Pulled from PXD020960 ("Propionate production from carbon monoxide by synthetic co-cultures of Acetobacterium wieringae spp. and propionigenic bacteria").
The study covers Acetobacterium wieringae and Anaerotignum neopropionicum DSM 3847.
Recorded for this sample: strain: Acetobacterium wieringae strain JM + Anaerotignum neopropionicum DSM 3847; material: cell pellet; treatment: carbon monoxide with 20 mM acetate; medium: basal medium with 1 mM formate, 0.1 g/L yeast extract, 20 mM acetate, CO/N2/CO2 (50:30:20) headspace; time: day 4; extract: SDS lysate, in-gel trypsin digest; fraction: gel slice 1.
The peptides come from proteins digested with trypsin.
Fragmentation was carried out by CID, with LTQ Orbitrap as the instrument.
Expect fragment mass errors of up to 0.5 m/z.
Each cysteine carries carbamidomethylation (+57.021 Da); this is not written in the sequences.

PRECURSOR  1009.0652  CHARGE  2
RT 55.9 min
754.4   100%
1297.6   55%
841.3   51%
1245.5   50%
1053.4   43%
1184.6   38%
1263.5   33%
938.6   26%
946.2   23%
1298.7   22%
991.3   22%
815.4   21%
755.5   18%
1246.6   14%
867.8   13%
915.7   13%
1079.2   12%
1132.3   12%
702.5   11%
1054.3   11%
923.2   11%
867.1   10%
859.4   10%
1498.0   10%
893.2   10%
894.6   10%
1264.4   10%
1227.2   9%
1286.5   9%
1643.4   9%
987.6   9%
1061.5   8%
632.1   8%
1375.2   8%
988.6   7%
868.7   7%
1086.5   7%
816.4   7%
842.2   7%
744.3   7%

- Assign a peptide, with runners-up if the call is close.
  ATYPSTVLMDAIPALVAGVK (prob. 0.90)

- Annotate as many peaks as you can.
  754.4 (y(8)) | 755.5 (y(8) isotope) | 815.4 (b(8)-H2O) | 816.4 (b(8)-H2O isotope) | 841.3 (y(17)(2+)) | 923.2 (y(18)(2+)) | 938.6 (y(10)) | 946.2 (b(9)-H2O) | 1053.4 (y(11)) | 1054.3 (y(11) isotope) | 1061.5 (b(10)-H2O) | 1079.2 (b(10)) | 1132.3 (b(11)-H2O) | 1184.6 (y(12)) | 1245.5 (b(12)-H2O) | 1246.6 (b(12)-H2O isotope) | 1263.5 (b(12)) | 1264.4 (b(12) isotope) | 1297.6 (y(13)) | 1298.7 (y(13) isotope) | 1498.0 (y(15))

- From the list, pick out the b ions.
  b10 and b12.

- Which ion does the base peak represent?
  The annotation at m/z 754.4 is y(8), which stands for the last 8 residues (PALVAGVK), charge 1+.